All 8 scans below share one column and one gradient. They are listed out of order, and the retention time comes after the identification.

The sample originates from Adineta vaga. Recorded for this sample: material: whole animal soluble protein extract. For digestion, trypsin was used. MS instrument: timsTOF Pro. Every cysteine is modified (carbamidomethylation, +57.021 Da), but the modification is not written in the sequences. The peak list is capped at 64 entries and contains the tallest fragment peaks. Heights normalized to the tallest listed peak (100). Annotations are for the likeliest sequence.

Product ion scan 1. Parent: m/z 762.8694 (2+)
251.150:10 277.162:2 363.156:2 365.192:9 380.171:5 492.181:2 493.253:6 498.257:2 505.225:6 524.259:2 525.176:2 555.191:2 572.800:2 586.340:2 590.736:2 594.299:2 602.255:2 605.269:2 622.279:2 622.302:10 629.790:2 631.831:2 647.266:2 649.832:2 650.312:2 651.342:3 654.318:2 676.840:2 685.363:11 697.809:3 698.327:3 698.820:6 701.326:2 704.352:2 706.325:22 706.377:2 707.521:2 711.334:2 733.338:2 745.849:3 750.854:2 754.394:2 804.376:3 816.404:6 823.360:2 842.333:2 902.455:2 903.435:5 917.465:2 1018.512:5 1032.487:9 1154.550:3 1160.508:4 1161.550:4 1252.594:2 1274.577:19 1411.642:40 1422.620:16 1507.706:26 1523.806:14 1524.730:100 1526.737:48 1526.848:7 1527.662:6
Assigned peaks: 685.363 (y5); 816.404 (y6 +M); 903.435 (y7 +S); 1032.487 (y8 +E); 1274.577 (y10 +NQ); 1411.642 (y11 +H); 706.325 (y11^2); 251.150 (b2 +IH); 365.192 (b3 +N); 493.253 (b4 +Q); 622.302 (b5 +E); 697.809 (y11-NH3^2); 605.269 (b5-NH3); 594.299 (a5); 1524.730 (precursor)
Putative IDs:
1) IHNQESMSYLFR (0.99)
Eluted at 39.3 min

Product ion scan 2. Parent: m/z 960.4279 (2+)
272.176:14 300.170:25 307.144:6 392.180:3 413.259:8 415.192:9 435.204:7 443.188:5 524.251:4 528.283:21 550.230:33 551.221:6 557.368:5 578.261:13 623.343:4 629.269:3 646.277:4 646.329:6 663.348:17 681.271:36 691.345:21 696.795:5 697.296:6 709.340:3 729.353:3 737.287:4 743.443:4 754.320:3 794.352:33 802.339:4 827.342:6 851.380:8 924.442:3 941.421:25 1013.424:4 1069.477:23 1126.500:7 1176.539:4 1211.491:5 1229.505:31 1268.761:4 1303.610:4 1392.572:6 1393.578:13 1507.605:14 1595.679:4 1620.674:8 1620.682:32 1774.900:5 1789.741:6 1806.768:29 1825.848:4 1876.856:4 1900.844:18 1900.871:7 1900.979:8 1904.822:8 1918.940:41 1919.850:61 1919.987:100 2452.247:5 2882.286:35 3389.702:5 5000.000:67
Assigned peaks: 307.144 (y2 +CK); 435.204 (y3 +Q); 550.230 (y4 +D); 681.271 (y5 +M); 794.352 (y6 +L); 941.421 (y7 +F); 1069.477 (y8 +Q); 1229.505 (y9 +C); 1392.572 (y10 +Y); 696.795 (y10^2); 1507.605 (y11 +D); 1620.682 (y12 +L); 1806.768 (y13 +W); 300.170 (b2 +IW); 413.259 (b3 +L); 528.283 (b4 +D); 691.345 (b5 +Y); 851.380 (b6 +C); 1126.500 (b8 +QF); 1211.491 (y9-H2O); 802.339 (y12-NH3^2); 1789.741 (y13-NH3); 1595.679 (b12-H2O); 272.176 (a2); 663.348 (a5); 1919.850 (precursor); 392.180 (internal LDY); 578.261 (internal WLDY); 697.296 (y10^2 iso1)
Putative IDs:
1) IWLDYCQFLMDQCK (0.99)
Eluted at 84.5 min

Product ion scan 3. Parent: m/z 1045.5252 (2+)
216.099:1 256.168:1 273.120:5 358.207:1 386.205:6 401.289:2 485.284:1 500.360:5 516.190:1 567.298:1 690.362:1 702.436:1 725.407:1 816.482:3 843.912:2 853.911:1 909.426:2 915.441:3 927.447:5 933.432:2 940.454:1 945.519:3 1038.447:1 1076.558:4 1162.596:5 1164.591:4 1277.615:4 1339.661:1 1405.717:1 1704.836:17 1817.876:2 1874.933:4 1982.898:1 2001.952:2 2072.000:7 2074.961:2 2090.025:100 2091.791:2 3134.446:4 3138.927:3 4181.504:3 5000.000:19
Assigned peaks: 401.289 (y3 +ILR); 500.360 (y4 +V); 702.436 (y6 +AM); 816.482 (y7 +N); 945.519 (y8 +E); 1076.558 (y9 +M); 1405.717 (y12 +ELS); 1704.836 (y15 +PSD); 1874.933 (y17 +GL); 216.099 (b2 +SQ); 273.120 (b3 +G); 386.205 (b4 +L); 927.447 (b9); 843.912 (y15-H2O^2); 909.426 (b9-H2O); 2090.025 (precursor)
Putative IDs:
1) SQGLPSDELSMENAMVILR (0.99)
Eluted at 82.8 min

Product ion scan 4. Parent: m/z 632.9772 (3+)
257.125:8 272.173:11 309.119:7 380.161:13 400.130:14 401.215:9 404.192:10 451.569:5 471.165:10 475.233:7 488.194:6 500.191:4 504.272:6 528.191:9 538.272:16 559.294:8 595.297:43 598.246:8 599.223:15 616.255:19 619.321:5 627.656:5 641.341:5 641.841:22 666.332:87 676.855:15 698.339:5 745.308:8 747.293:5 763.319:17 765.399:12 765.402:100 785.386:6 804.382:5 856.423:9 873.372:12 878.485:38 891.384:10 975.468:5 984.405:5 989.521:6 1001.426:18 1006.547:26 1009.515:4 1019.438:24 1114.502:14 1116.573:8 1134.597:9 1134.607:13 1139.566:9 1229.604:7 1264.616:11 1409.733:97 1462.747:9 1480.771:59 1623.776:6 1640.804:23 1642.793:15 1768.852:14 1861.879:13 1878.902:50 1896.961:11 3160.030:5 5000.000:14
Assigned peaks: 272.173 (y2 +PR); 401.215 (y3 +E); 538.272 (y4 +H); 595.297 (y5 +G); 666.332 (y6 +A); 765.399 (y7 +V); 878.485 (y8 +I); 1006.547 (y9 +Q); 1134.597 (y10 +Q); 641.341 (y11^2 +F); 676.855 (y12^2 +A); 1409.733 (y13 +G); 1480.771 (y14 +A); 1640.804 (y15 +C); 856.423 (y16^2 +A); 1768.852 (y17 +G); 257.125 (b3 +QGA); 488.194 (b5 +CA); 616.255 (b7 +GA); 763.319 (b8 +F); 891.384 (b9 +Q); 1019.438 (b10 +Q); 989.521 (y9-NH3); 559.294 (y10-NH3^2); 1462.747 (y14-H2O); 1623.776 (y15-NH3); 400.130 (b4-NH3); 471.165 (b5-NH3); 528.191 (b6-NH3); 598.246 (b7-H2O); 599.223 (b7-NH3); 745.308 (b8-H2O); 873.372 (b9-H2O); 1001.426 (b10-H2O); 1114.502 (b11-H2O); 804.382 (b16-H2O^2); 404.192 (internal FQQ); 475.233 (internal AFQQ)
Putative IDs:
1) QGACAGAFQQIVAGHEPR (0.99)
Eluted at 43.7 min

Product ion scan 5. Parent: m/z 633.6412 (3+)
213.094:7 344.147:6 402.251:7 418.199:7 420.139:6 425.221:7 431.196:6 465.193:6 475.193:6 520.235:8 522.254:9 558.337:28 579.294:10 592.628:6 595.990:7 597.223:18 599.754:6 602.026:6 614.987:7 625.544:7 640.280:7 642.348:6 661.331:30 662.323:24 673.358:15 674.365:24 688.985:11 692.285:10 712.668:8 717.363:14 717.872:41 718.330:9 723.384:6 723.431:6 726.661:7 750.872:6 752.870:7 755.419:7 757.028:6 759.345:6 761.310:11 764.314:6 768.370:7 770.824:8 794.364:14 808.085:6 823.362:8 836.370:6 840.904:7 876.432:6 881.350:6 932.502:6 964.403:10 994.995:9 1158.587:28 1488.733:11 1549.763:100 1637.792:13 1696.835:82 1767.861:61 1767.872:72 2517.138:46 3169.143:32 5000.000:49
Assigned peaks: 402.251 (y3 +INR); 558.337 (y5 +GV); 673.358 (y6 +D); 1158.587 (y10); 661.331 (y11^2 +Y); 717.872 (y12^2 +I); 1549.763 (y13 +D); 1696.835 (y14 +F); 1767.861 (y15 +A)
Putative IDs:
1) MAFDIYDQNKDGVINR (0.99)
Eluted at 53.8 min

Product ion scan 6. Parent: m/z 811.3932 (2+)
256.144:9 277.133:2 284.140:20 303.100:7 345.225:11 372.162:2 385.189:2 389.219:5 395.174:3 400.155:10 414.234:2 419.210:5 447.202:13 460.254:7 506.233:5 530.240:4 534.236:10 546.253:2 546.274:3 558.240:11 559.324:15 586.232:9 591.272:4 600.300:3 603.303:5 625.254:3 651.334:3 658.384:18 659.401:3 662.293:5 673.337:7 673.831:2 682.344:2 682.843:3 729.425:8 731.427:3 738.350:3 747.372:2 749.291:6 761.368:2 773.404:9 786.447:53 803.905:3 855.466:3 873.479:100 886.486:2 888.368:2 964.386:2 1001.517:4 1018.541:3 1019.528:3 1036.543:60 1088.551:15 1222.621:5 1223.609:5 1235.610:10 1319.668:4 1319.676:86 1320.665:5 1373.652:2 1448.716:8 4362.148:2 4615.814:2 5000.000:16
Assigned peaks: 345.225 (y3 +AVR); 460.254 (y4 +D); 559.324 (y5 +V); 658.384 (y6 +V); 729.425 (y7 +A); 786.447 (y8 +G); 873.479 (y9 +S); 1036.543 (y10 +Y); 1222.621 (y11 +W); 1319.676 (y12 +P); 1448.716 (y13 +E); 303.100 (b2 +(ac)-ME); 400.155 (b3 +P); 586.232 (b4 +W); 749.291 (b5 +Y); 964.386 (b8 +SGA); 855.466 (y9-H2O); 603.303 (y11-NH3^2); 651.334 (y12-H2O^2); 372.162 (a3); 558.240 (a4); 256.144 (internal PW-CO); 284.140 (internal PW); 447.202 (internal PWY); 534.236 (internal PWYS); 662.293 (internal PWYSGA)
Putative IDs:
1) (ac)-MEPWYSGAVVDAVR (0.99)
Eluted at 85.7 min

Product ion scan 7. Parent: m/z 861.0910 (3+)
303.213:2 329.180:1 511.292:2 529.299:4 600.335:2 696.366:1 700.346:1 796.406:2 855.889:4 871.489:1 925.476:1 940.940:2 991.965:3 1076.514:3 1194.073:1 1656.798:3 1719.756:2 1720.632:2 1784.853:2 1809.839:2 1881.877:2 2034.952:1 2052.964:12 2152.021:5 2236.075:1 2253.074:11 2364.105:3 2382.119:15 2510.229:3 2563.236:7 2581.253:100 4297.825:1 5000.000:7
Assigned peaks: 303.213 (y2 +KR); 696.366 (y5 +YTE); 925.476 (y7 +QT); 855.889 (y13^2); 1809.839 (y14 +V); 940.940 (y15^2 +A); 2052.964 (y17 +AT); 2152.021 (y18 +V); 1076.514 (y18^2); 2253.074 (y19 +T); 2382.119 (y20 +E); 2510.229 (y21 +K); 329.180 (b3 +AKE); 529.299 (b5 +TV); 600.335 (b6 +A); 871.489 (b9 +TAV); 700.346 (b13^2); 1656.798 (b15 +QE); 1784.853 (b16 +Q); 2034.952 (y17-H2O); 2236.075 (y19-NH3); 2364.105 (y20-H2O); 511.292 (b5-H2O); 2581.253 (precursor)
Putative IDs:
1) AKETVATAVHDFEQEQTYTEKR (0.99)
Eluted at 39.5 min

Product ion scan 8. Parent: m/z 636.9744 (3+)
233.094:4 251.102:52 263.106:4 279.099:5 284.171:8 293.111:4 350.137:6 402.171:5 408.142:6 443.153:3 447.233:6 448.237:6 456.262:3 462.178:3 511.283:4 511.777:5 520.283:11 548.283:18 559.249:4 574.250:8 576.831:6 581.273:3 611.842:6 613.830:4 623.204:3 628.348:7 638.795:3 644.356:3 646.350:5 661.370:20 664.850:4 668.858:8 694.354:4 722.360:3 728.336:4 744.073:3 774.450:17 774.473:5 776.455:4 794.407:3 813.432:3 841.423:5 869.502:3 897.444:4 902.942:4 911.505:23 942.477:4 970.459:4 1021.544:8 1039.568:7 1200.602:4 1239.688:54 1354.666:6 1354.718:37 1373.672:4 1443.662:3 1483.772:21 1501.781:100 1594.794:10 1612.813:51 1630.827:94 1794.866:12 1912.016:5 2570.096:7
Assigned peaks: 284.171 (y2 +HK); 447.233 (y3 +Y); 548.283 (y4 +T); 661.370 (y5 +I); 774.450 (y6 +L); 911.505 (y7 +H); 456.262 (y7^2); 1039.568 (y8 +Q); 520.283 (y8^2); 576.831 (y9^2 +I); 1239.688 (y10 +S); 1354.718 (y11 +D); 1501.781 (y12 +F); 1630.827 (y13 +E); 897.444 (y14^2 +Y); 279.099 (b2 +DY); 408.142 (b3 +E); 1021.544 (y8-H2O); 511.283 (y8-H2O^2); 511.777 (y8-NH3^2); 611.842 (y10-NH3^2); 668.858 (y11-H2O^2); 1483.772 (y12-H2O); 1612.813 (y13-H2O); 251.102 (a2); 293.111 (internal YE); 350.137 (internal FDS)
Putative IDs:
1) DYEFDSIQHLITYHK (0.99)
Eluted at 68.6 min